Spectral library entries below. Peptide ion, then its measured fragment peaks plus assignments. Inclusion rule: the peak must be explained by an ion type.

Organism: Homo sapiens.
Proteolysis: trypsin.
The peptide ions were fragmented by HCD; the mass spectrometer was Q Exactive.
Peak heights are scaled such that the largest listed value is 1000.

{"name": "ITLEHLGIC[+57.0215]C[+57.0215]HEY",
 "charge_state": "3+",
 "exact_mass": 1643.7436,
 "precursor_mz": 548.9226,
 "mz": [102.056, 110.072, 136.076, 187.144, 197.129, 215.139, 293.113, 362.181, 380.192, 448.182, 481.240, 566.330, 594.326, 594.749, 608.218, 715.814, 766.338, 766.836, 768.249, 938.351, 1051.440, 1188.491],
 "intensity": [236, 1000, 298, 594, 158, 360, 163, 81, 396, 125, 162, 113, 177, 265, 106, 139, 153, 178, 326, 798, 410, 129],
 "label": ["imm(E)", "imm(H)", "imm(Y)", "a2+", "b2-H2O+", "b2+", "y2-H2O+", "int(LEH-H2O)", "int(LEH)", "y3+", "int(TLEH)", "a5+", "b5+", "y9++", "y4+", "y11++", "y12++", "y12++ M+1", "y5+", "y7+", "y8+", "y9+"]}
Certainty: very strong

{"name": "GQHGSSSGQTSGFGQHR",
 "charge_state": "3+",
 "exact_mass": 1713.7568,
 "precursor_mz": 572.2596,
 "mz": [110.072, 175.119, 312.180, 322.666, 351.177, 497.259, 641.263, 644.325, 698.282, 701.349, 788.381, 889.433],
 "intensity": [412, 325, 252, 188, 295, 510, 308, 209, 283, 838, 1000, 539],
 "label": ["imm(H)", "y1+", "y2+", "y5++", "y6++", "y4+", "b7+", "y5+", "b8+", "y6+", "y7+", "y8+"]}
Certainty: very strong

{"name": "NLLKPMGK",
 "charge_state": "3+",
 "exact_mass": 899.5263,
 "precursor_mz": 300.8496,
 "mz": [104.053, 129.102, 130.087, 147.113, 186.124, 200.139, 204.135, 216.618, 272.152, 280.665, 335.174, 337.207, 341.218, 414.219, 432.227, 560.325],
 "intensity": [65, 1000, 57, 78, 62, 208, 307, 64, 111, 132, 137, 64, 80, 50, 665, 53],
 "label": ["imm(M)", "y1-H2O+", "y1-NH3+", "y1+", "y2-H2O+", "a2+", "y2+", "y4++", "y5-NH3++", "y5++", "y3+", "y6++", "b3+", "y4-H2O+", "y4+", "y5+"]}
Certainty: very strong